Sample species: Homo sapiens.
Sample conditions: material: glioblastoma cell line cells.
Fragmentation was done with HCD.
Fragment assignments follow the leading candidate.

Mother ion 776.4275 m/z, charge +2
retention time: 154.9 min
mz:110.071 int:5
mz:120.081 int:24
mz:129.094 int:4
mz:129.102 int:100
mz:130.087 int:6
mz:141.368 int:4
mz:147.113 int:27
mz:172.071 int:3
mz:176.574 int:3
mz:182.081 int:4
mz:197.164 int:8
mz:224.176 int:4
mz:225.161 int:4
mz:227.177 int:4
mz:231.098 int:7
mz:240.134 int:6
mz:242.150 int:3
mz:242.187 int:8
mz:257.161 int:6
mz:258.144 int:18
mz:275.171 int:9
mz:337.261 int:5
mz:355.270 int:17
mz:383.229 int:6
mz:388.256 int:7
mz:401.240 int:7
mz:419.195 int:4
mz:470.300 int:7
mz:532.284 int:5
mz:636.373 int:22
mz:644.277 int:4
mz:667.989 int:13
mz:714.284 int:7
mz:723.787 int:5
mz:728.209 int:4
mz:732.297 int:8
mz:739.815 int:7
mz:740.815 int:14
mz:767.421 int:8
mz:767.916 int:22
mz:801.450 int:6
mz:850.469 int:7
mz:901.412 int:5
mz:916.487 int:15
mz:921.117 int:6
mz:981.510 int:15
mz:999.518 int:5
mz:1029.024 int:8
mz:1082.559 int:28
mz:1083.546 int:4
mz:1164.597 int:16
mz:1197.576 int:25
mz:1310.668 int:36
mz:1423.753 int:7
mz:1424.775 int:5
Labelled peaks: 120.081: Imm-F, 129.102: y1-H2O, 130.087: y1-NH3, 147.113: y1, 224.176: b2-H2O, 225.161: b2-NH3, 227.177: int LL, 242.150: int LQ, 242.187: b2, 257.161: y2-H2O, 258.144: y2-NH3, 275.171: y2, 337.261: b3-H2O, 355.270: b3, 388.256: y3, 470.300: b4, 636.373: y5, 767.421: precursor-H2O(2+), 767.916: precursor-NH3(2+), 801.450: b7, 850.469: y7, 916.487: b8, 981.510: y8, 999.518: b9-H2O, 1082.559: y9, 1164.597: b10, 1197.576: y10, 1310.668: y11, 1423.753: y12
Proposed sequence: KLLDTMVDTFLQK, near certain
Mods: none
Molecular formula: C70H118N16O21S
Monoisotopic mass: 1550.8378 Da
Error: +1.7 ppm
Matched intensity: 75%
Order not fixed by the main ion series: T9-F10